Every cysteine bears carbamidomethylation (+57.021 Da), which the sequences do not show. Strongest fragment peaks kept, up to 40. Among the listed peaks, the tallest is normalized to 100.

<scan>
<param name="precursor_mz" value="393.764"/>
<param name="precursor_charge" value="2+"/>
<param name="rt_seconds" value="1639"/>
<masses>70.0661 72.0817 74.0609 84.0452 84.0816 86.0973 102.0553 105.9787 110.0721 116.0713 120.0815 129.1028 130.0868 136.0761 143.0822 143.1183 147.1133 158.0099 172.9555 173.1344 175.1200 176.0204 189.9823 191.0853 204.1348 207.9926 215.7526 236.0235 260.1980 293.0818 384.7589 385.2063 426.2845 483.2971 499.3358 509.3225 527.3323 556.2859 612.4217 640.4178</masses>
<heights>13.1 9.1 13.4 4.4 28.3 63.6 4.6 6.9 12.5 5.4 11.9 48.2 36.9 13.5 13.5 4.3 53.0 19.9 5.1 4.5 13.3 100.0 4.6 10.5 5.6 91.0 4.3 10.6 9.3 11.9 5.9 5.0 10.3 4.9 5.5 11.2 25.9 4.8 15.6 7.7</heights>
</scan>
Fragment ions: y1 +K 147.1133; y2 +L 260.1980; b4 426.2845; b5 +T 527.3323; b6 +L 640.4178; y1-H2O 129.1028; y1-NH3 130.0868; b5-H2O 509.3225; a5 499.3358; a6 612.4217; precursor-H2O^2+ 384.7589; Imm-V 72.0817; Imm-T 74.0609; Imm-K-NH3 84.0816; Imm-L/I 86.0973
Assignment: RGVLTLK (85%)
Molecular formula: C35H67N11O9
Theoretical neutral mass: 785.5123 Da
Share of listed intensity explained: 47%
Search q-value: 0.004
Protein's organism: Ectocarpus siliculosus
Neutral mass: 785.513 Da
Order not fixed by the main ion series: R1-L4

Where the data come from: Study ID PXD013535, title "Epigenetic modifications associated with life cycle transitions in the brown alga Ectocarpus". Species of origin: Ectocarpus siliculosus. Sample conditions: strain: Ec32; material: histones from isolated nuclei; extract: acid-extracted histones, SDS-PAGE gel band, protease digest. Proteolysis: trypsin. Instrument and fragmentation method: Q Exactive HF-X, HCD.